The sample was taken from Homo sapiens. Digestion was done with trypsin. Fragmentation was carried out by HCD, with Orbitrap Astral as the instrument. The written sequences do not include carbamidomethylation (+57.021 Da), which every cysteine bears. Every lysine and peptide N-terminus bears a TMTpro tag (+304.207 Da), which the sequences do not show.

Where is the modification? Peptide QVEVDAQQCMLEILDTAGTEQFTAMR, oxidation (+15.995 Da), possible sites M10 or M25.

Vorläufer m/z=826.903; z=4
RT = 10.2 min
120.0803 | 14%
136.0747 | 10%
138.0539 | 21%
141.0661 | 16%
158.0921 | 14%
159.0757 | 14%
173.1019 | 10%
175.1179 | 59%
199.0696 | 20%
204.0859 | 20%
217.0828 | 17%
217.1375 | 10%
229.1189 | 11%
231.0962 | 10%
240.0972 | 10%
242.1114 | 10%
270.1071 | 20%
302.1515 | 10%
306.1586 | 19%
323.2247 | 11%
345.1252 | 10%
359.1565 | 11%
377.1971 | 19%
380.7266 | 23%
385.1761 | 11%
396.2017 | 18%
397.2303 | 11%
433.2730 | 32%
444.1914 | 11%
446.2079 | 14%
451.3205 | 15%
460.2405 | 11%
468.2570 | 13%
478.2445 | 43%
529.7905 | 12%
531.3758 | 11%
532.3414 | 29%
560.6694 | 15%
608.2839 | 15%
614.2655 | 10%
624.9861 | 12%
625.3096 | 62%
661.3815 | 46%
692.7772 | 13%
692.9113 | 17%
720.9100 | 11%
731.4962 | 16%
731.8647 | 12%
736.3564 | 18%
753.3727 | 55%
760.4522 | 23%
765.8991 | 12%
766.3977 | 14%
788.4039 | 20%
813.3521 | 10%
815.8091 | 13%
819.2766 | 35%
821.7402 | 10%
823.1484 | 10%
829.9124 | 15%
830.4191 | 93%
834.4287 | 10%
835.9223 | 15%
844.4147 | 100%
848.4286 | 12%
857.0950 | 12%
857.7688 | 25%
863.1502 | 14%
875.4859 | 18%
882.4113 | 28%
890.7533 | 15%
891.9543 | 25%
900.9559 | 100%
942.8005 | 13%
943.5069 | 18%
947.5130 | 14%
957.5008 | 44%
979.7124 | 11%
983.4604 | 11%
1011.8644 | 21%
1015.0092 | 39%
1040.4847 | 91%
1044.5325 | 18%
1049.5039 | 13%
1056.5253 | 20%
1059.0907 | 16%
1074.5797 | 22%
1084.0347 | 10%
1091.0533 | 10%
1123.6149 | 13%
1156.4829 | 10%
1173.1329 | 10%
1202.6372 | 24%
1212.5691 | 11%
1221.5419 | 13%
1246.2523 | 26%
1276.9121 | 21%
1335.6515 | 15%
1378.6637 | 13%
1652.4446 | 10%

Modified at M10: QVEVDAQQCM(ox)LEILDTAGTEQFTAMR. When tested against y5 at 625.3096, y6 at 753.3727 and y9 at 1040.4847, the placement at M10 holds and the placement at M25 does not.

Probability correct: 0.90
Fragment ions: 120.0803 = imm F, 158.0921 = y1-NH3, 175.1179 = y1, 306.1586 = y2, 359.1565 = int TEQ, 377.1971 = y3, 433.2730 = b1, 460.2405 = y4-H2O, 478.2445 = y4, 532.3414 = b2, 608.2839 = y5-NH3, 625.3096 = y5, 661.3815 = b3, 753.3727 = y6, 760.4522 = b4, 875.4859 = b5, 882.4113 = y7, 983.4604 = y8, 1040.4847 = y9, 1074.5797 = b7, 1202.6372 = b8, 1212.5691 = y11